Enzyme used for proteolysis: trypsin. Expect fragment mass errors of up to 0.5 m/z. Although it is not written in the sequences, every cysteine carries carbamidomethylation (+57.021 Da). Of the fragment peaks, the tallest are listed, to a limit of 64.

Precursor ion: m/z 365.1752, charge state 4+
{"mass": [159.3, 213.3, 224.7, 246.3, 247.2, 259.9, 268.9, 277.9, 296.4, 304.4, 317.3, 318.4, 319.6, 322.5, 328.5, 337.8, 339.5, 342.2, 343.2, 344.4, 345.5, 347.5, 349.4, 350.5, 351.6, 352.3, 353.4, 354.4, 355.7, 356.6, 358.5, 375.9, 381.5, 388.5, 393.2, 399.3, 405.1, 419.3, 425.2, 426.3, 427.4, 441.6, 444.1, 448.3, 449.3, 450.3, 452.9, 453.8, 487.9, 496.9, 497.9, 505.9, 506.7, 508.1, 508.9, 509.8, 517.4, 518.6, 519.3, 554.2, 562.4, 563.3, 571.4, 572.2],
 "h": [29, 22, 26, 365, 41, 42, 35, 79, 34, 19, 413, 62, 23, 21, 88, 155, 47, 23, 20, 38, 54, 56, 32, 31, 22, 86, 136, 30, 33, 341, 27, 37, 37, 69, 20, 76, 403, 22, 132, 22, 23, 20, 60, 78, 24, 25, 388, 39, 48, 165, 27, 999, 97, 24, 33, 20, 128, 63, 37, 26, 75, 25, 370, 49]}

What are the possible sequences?
#1 HASEEEKAQMAAR | high, 99%

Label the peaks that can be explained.
505.9 [b9++] | 317.3 [y3] | 405.1 [b11+++] | 452.9 [y8++] | 571.4 [b10++] | 246.3 [y2] | 496.9 [b9-H2O++] | 337.8 [b9+++] | 425.2 [b4] | 517.4 [y9++] | 448.3 [y4] | 554.2 [b5] | 449.3 [y4 isotope] | 426.3 [b4 isotope]

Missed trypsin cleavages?
Yes, 1: after K7.

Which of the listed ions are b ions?
b4, b5, b9, b10 and b11.